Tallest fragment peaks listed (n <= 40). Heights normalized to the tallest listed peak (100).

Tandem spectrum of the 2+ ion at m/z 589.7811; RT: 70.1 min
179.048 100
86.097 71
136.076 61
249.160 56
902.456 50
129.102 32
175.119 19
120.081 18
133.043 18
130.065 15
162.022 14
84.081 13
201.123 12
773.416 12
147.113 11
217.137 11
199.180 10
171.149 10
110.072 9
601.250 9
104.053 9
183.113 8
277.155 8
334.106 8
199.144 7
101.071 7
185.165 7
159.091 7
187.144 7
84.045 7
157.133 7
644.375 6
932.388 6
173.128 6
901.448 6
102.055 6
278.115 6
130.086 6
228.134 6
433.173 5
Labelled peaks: 179.048 [y1] | 278.115 [y2] | 199.144 [b2] | 901.448 [b9] | 171.149 [a2] | 334.106 [DAM(+15.99) internal] | 433.173 [VDAM(+15.99) internal] | 84.045 [imm. Q-NH3] | 86.097 [imm. L/I] | 101.071 [imm. Q] | 104.053 [imm. M] | 133.043 [imm. C(cam)]
Candidate sequences:
  VVDAM(+15.99)LAQGVC(+57.02) (0.90)
Modifications: oxidation on M5 and carbamidomethylation on C11; Formula: C48H83N13O17S2; Precursor error: +0.4 ppm; Intensity explained: 37%; Bond coverage: 3 of 10; Observed mass: 1177.548 Da; Order taken from the database: D3-G9

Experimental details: Proteolysis was carried out with trypsin.